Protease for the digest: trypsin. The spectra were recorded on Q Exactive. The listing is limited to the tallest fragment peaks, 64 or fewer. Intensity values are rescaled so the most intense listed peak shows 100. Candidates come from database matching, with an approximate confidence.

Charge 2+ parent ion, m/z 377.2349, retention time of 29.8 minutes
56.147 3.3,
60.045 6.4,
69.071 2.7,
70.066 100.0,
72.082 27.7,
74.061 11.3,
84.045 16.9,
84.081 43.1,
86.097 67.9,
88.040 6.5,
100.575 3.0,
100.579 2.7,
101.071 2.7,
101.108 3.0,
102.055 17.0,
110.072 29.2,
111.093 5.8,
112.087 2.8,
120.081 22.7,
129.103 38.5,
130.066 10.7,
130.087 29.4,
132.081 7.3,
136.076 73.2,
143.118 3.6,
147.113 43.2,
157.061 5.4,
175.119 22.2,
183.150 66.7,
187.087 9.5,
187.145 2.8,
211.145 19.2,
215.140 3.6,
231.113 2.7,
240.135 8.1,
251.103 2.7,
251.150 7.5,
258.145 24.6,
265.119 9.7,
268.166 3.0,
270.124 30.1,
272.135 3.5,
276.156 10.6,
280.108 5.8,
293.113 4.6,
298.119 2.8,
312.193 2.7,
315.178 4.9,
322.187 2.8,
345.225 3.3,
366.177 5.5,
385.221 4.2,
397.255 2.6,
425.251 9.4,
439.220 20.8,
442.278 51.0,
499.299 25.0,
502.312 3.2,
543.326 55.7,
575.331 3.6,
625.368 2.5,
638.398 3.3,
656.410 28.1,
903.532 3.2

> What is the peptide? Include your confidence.
PITPGLR (prob. 95%)

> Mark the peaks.
immonium P at 70.066 | immonium T at 74.061 | immonium L/I at 86.097 | immonium R-NH3 at 112.087 | y1 at 175.119 | a2 at 183.150 | internal-IT-CO at 187.145 | b2 at 211.145 | internal-IT at 215.140 | internal-PGL at 268.166 | b3 at 312.193 | y3 at 345.225 | y4-NH3 at 425.251 | y4 at 442.278 | y5 at 543.326 | y6-H2O at 638.398 | y6 at 656.410